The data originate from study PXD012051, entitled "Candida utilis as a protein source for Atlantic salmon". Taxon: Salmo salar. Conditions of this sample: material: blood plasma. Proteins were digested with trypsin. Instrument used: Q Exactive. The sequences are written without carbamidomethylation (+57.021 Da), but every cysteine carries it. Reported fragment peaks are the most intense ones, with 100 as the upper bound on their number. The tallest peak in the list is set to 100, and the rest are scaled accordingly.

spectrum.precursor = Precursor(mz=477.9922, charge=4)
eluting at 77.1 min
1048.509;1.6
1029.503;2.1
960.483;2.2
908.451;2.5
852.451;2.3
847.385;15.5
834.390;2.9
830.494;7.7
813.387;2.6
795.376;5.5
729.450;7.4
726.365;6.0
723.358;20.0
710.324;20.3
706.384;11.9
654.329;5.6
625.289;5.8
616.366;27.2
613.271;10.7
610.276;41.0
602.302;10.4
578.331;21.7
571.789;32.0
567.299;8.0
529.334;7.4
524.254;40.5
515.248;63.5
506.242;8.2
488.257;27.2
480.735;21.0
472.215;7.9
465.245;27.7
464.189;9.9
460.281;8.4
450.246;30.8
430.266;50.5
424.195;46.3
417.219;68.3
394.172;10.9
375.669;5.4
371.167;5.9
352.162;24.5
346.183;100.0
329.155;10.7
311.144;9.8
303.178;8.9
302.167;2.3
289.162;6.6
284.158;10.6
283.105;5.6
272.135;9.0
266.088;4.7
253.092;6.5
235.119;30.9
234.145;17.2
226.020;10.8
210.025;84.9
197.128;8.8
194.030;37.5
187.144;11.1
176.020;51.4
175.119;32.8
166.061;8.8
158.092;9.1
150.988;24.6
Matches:
  PHNDVFHISIFNAAGNR, 0.99
Mods: none
Chemical formula: C85H125N27O24
Monoisotopic mass: 1907.9391 Da
Backbone bonds with an ion: 12 of 16
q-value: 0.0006
Species: Salmo salar
Observed mass: 1907.940 Da
Peak assignments: {"175.119": "y1", "289.162": "y2", "346.183": "y3", "417.219": "y4", "488.257": "y5", "602.302": "y6", "235.119": "b2", "464.189": "b4", "710.324": "b6", "847.385": "b7", "424.195": "b7(2+)", "480.735": "b8(2+)", "524.254": "b9(2+)", "654.329": "b11(2+)", "158.092": "y1-17", "272.135": "y2-17", "329.155": "y3-17", "515.248": "b9-18(2+)", "571.789": "b10-18(2+)"}